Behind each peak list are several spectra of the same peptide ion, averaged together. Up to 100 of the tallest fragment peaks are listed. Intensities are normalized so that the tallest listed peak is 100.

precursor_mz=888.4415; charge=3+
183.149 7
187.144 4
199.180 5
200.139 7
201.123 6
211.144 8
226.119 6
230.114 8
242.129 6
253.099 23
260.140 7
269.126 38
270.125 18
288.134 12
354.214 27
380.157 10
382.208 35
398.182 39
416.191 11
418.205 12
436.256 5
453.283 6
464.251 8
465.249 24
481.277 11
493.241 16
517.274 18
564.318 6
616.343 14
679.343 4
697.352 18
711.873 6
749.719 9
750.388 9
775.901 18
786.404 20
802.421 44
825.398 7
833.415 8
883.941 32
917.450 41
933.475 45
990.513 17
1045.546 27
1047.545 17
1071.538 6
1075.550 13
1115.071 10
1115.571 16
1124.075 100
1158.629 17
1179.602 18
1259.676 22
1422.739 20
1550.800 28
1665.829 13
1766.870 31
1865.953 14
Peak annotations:
int(VT) 201.123
int(QP) 226.119
int(TQ) 230.114
a2 260.140
b2-18 270.125
b2 288.134
b3-18 398.182
b3 416.191
y3 418.205
y4 517.274
y5 616.343
y11(2+) 711.873
y13(2+) 775.901
y6 802.421
y14(2+) 833.415
y15(2+) 883.941
y7 917.450
y16(2+) 933.475
y8 1045.546
y20-18(2+) 1115.571
y9 1158.629
y21-18(2+) 1179.602
y10 1259.676
y11 1422.739
y13 1550.800
y14 1665.829
y15 1766.870
y16 1865.953
Best candidate: WTQPGN[Deamidated]IVTN[Deamidated]GAYTLKDWVVNER (good); or WTQ[Deamidated]PGNIVTN[Deamidated]GAYTLKDWVVNER (speculative)
These differ only in where the modification sits.
Molecular formula: C120H179N31O38 | Matched intensity: 54% | Source protein: Periplasmic oligopeptide-binding protein OppA (oppA, P23843) | Residues: 205-227 | Protein's organism: Escherichia coli

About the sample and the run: Taxonomy: Escherichia coli. Fragmentation by HCD.